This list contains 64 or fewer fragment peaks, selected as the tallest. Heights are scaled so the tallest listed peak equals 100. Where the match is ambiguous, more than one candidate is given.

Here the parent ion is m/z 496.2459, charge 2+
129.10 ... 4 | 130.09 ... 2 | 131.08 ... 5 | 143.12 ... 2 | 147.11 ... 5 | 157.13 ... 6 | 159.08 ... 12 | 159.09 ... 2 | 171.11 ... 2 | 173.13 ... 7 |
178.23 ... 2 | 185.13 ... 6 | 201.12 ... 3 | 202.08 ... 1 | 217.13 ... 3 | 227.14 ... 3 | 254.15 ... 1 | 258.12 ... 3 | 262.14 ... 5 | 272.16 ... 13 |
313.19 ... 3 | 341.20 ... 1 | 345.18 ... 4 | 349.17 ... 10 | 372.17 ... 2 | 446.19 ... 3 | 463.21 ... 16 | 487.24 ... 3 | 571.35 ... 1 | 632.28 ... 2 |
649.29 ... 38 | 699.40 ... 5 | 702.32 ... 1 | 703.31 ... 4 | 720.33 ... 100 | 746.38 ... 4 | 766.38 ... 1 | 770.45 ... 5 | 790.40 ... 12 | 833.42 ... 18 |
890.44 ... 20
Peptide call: TGIAWNSDK (99%)
Modified residues: none
Calculated monoisotopic mass: 990.4771 Da
Precursor neutral mass: 990.477 Da
Stretches of unproven order: S7-D8
Peak assignments:
  129.10 y1-H2O
  130.09 y1-NH3
  131.08 a2
  143.12 int GI-CO
  147.11 y1
  157.13 int IA-CO
  159.08 b2
  159.09 W immonium
  171.11 int GI
  185.13 int IA
  202.08 int NS
  254.15 b3-H2O
  258.12 int AW
  272.16 b3
  349.17 y3
  372.17 int AWN
  446.19 y4-NH3
  463.21 y4
  487.24 p-H2O^2+
  649.29 y5
  702.32 y6-H2O
  703.31 y6-NH3
  720.33 y6
  833.42 y7
  890.44 y8

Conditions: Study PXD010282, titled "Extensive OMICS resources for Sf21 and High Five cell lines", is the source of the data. Species listed for the study: Spodoptera frugiperda and Trichoplusia ni. Sample conditions: strain: High Five; material: cells; extract: tryptic peptides, high pH reversed-phase prefractionated; method: MaxQuant Andromeda peak list, HCD FTMS. The protease here was trypsin. Multiply charged fragments may be listed at their singly charged m/z, since the data were charge-deconvoluted.